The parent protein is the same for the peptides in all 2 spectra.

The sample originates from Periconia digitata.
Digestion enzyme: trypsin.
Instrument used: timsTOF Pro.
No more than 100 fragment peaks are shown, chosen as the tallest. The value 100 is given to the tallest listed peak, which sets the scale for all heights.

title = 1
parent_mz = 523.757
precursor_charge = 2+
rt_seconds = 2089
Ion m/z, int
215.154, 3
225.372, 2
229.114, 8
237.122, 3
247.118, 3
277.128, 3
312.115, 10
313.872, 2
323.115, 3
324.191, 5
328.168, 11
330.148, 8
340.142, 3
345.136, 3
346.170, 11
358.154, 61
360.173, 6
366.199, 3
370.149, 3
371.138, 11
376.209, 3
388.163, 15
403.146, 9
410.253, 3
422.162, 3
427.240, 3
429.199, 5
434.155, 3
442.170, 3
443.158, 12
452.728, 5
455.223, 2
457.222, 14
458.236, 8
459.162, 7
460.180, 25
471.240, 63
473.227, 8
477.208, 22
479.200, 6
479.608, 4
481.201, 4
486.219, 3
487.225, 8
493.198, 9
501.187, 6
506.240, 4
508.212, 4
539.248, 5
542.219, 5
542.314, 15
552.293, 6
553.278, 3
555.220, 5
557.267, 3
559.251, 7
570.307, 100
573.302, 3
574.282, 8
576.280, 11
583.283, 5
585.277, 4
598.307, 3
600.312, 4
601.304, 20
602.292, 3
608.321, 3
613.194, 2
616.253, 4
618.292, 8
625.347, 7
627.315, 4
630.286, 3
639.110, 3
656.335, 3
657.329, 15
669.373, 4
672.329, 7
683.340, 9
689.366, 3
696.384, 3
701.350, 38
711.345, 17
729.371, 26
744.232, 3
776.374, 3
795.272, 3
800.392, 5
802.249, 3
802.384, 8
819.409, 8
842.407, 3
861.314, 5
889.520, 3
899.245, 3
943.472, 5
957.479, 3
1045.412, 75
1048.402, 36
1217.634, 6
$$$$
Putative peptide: DIELVMQQA [99%]
Fragment ions: 229.114: b2, 340.142: b3-H2O, 346.170: y3, 358.154: b3, 388.163: internal MQQ, 460.180: y4-NH3, 471.240: b4, 477.208: y4, 542.314: a5, 552.293: b5-H2O, 559.251: y5-NH3, 570.307: b5, 576.280: y5, 672.329: y6-NH3, 683.340: b6-H2O, 689.366: y6, 701.350: b6, 800.392: y7-H2O, 957.479: b8

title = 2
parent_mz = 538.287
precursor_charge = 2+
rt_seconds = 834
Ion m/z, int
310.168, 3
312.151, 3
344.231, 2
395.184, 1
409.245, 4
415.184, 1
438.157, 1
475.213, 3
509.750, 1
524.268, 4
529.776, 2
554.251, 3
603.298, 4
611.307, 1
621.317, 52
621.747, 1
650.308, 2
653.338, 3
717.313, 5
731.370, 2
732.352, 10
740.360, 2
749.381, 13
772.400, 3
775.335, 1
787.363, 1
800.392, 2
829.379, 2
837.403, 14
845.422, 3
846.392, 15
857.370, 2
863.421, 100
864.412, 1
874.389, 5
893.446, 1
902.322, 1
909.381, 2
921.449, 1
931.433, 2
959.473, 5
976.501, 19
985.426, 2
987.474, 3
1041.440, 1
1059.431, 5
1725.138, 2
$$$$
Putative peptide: VINQPDVYK [99%]
Fragment ions: 312.151: internal PDV, 409.245: y3, 475.213: internal PDVY, 524.268: y4, 529.776: parent-NH3++, 603.298: y5-H2O, 621.317: y5, 650.308: b6-NH3, 731.370: y6-H2O, 732.352: y6-NH3, 749.381: y6, 845.422: y7-H2O, 846.392: y7-NH3, 863.421: y7, 959.473: y8-NH3, 976.501: y8

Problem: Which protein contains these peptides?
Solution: Nascent polypeptide-associated complex subunit alpha (PDIGIT_LOCUS1399, A0A9W4XDZ3).

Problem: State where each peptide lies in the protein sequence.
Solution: VINQPDVYK (85-93), DIELVMQQA (174-182).

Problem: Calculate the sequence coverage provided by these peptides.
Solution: The coverage comes to 18 of 209 residues, or 9%.